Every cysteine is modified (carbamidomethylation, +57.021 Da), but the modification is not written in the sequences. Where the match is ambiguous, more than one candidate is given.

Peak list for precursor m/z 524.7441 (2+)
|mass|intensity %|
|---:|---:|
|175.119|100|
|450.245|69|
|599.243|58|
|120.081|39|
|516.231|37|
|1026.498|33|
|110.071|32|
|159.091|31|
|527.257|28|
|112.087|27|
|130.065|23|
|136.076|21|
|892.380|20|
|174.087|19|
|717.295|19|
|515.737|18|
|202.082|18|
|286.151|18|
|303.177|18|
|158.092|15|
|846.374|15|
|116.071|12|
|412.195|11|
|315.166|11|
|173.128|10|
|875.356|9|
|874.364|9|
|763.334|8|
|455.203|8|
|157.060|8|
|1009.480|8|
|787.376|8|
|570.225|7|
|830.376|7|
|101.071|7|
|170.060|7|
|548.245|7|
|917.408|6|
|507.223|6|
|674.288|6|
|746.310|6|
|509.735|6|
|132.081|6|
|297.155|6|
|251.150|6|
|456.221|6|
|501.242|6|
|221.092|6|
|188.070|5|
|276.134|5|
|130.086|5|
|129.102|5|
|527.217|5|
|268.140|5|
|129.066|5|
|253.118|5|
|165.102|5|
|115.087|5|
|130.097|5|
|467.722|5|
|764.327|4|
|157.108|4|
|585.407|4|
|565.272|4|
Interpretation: NSLFDFQR and a sodium ion in place of a proton (+21.982 Da), position not fixed by the fragments (prob. 0.90)
Protein: Fibrinogen alpha chain (Fga, E9PV24) | Residues: 91-98 | Organism: Mus musculus | Precursor neutral mass: 1047.474 Da
Marked peaks: 101.071 = Q immonium, 112.087 = R-NH3 immonium, 120.081 = F immonium, 157.108 = y1-H2O+, 158.092 = y1-NH3+, 174.087 = a2+, 175.119 = y1+, 202.082 = b2+, 276.134 = internal-FQ, 286.151 = y2-NH3+, 297.155 = b3-H2O+, 303.177 = y2+, 315.166 = b3+, 450.245 = y3+, 467.722 = y7++, 515.737 = p-H2O++, 516.231 = p-NH3++, 570.225 = y4-NH3+, 599.243 = b5+, 717.295 = y5-NH3+, 746.310 = b6+, 830.376 = y6-NH3+, 846.374 = a7+, 874.364 = b7+, 917.408 = y7-NH3+

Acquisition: Sample from Mus musculus. Conditions of this sample: strain: CD1; material: plasma; extract: heparin-bound fraction; health: normal pancreas. Proteolysis: trypsin. Source instrument: Q Exactive.